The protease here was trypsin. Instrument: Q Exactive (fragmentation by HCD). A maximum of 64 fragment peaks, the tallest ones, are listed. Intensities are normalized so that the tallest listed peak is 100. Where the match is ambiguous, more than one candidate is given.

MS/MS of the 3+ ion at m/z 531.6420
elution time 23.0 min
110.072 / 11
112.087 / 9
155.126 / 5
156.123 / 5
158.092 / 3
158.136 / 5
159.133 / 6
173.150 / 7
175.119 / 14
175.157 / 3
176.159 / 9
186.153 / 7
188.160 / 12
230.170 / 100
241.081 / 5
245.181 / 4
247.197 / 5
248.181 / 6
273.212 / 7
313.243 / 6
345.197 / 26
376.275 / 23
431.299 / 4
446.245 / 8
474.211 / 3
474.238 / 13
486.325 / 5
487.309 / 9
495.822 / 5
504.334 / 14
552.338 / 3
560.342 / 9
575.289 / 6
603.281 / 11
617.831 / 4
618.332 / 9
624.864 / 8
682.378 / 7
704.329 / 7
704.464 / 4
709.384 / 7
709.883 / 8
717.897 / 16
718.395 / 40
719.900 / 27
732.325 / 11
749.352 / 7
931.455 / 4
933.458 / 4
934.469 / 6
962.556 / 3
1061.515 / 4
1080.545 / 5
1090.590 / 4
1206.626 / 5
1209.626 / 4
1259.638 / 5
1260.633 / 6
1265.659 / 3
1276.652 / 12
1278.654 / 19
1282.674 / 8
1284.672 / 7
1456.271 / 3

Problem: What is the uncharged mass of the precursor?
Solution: 1591.904 Da, obtained as 3 × (m/z − 1.00728).

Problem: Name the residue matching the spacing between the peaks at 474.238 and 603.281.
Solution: The peaks are 129.043 apart, matching glutamate (E) with residue mass 129.043.

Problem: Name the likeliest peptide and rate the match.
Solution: (tmt)-DEEEK(tmt)QK(tmt), almost certain

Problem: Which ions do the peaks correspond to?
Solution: 230.170 intact tag, 345.197 b1, 376.275 y1, 504.334 y2, 474.238 b2, 603.281 b3, 732.325 b4, 560.342 y5++, 487.309 y2-NH3, 446.245 a2, 624.864 y6++, 704.329 a4, 575.289 a3, 486.325 y2-H2O, 495.822 y4++, 431.299 y3++